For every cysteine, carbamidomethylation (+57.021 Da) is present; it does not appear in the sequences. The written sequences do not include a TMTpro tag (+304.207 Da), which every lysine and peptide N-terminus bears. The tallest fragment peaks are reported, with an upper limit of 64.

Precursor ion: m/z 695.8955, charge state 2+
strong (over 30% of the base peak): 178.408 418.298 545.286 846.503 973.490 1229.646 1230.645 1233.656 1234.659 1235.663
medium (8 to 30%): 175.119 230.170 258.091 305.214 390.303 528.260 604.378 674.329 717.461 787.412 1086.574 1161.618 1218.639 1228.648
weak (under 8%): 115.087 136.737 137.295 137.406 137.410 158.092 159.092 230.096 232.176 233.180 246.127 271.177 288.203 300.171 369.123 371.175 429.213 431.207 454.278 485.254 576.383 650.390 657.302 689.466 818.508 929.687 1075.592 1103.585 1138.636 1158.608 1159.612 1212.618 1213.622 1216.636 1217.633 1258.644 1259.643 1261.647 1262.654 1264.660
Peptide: IWLEPCIR [confident]
Bond coverage: 6 of 7
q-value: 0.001
From protein: Ubiquitin carboxyl-terminal hydrolase 48 (USP48, Q86UV5)
Residues: 34-41
Taxon: Homo sapiens
Observed mass: 1389.776 Da
Residues whose order the peaks leave open: P5-C6
Peak assignments:
mz,ion
545.286,y4
973.490,y7
846.503,b4
418.298,b1
528.260,y4-NH3
175.119,y1
390.303,a1
604.378,b2
717.461,b3
305.214,tag ion
787.412,y6
674.329,y5
1103.585,b6
431.207,y3-NH3
818.508,a4
288.203,y2
371.175,internal-PCI
158.092,y1-NH3
657.302,y5-NH3
576.383,a2
271.177,y2-NH3
689.466,a3
1075.592,a6
159.092,imm. W
429.213,internal-WLE

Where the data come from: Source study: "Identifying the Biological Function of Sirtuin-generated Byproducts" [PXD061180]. Organism(s): Homo sapiens. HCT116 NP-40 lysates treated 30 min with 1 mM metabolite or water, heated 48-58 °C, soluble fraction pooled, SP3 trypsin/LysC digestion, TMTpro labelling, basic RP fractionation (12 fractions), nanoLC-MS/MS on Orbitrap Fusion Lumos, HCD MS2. Sample conditions: strain: HCT116; material: cell lysate; extract: soluble fraction after 48-58 °C heat gradient; multiplexed treatments: water control, O-acetyl-ADP-ribose, ADP-ribose, nicotinamide, NAD, AMP (1 mM each). The proteins were cleaved with trypsin. Precursors were fragmented using HCD; instrument: Orbitrap Fusion Lumos.